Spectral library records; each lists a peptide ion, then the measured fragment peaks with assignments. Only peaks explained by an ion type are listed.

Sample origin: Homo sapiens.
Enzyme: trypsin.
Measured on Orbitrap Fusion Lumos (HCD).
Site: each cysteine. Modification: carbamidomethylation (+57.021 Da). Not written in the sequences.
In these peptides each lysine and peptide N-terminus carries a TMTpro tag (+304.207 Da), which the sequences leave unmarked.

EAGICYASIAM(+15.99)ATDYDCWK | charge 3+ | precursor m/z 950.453
[
136.075 / 52 <imm. Y>
219.079 / 22 <internal AM(+15.99)>
272.160 / 7 <internal ASI>
290.116 / 8 <internal AM(+15.99)A>
305.214 / 10 <whole tag>
324.101 / 5 <internal CY>
434.256 / 18 <b1>
451.319 / 95 <y1>
505.293 / 10 <b2>
562.315 / 25 <b3>
637.398 / 45 <y2>
647.403 / 12 <a4>
675.399 / 77 <b4>
797.429 / 49 <y3>
807.435 / 6 <a5>
835.429 / 100 <b5>
912.455 / 50 <y4>
970.496 / 8 <a6>
998.491 / 36 <b6>
1069.529 / 50 <b7>
1075.518 / 43 <y5>
1138.550 / 74 <b8-18>
1156.561 / 47 <b8>
1190.545 / 28 <y6>
1251.634 / 26 <b9-18>
1269.645 / 14 <b9>
1291.592 / 31 <y7>
1340.681 / 19 <b10>
1344.616 / 5 <y8-18>
1362.629 / 21 <y8>
1445.665 / 8 <y9-64>
1509.662 / 6 <y9>
1516.704 / 10 <y10-64>
1580.701 / 5 <y10>
]
Estimated probability: 99%

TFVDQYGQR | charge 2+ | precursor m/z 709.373
[
136.075 / 4 <imm. Y>
158.092 / 3 <y1-17>
175.118 / 16 <y1>
286.150 / 3 <y2-17>
305.214 / 9 <whole tag>
343.172 / 5 <y3-17>
349.150 / 3 <internal QYG>
360.198 / 5 <y3>
378.267 / 4 <a1>
406.261 / 14 <b1>
506.234 / 5 <y4-17>
523.262 / 7 <y4>
553.330 / 13 <b2>
624.402 / 3 <a3>
634.293 / 10 <y5-17>
651.319 / 100 <y5>
652.398 / 15 <b3>
700.367 / 10 <precursor-18(2+)>
749.319 / 4 <y6-17>
766.347 / 8 <y6>
767.424 / 45 <b4>
865.415 / 8 <y7>
867.490 / 4 <a5>
895.483 / 18 <b5>
1012.482 / 16 <y8>
1030.550 / 4 <a6>
1058.546 / 10 <b6>
1115.565 / 7 <b7>
]
Estimated probability: 99%

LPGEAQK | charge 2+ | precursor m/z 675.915
[
284.124 / 2 <internal PGE>
305.214 / 17 <whole tag>
355.160 / 1 <internal PGEA>
390.303 / 25 <a1>
418.298 / 75 <b1>
451.319 / 15 <y1>
467.269 / 8 <y6(2+)>
483.219 / 3 <internal PGEAQ>
515.352 / 1 <b2>
562.351 / 1 <y2-17>
572.372 / 2 <b3>
579.378 / 8 <y2>
650.414 / 12 <y3>
666.908 / 2 <precursor-18(2+)>
701.414 / 6 <b4>
772.451 / 4 <b5>
779.458 / 2 <y4>
836.478 / 5 <y5>
900.510 / 5 <b6>
915.519 / 3 <y6-18>
916.504 / 3 <y6-17>
933.531 / 100 <y6>
]
Estimated probability: 99%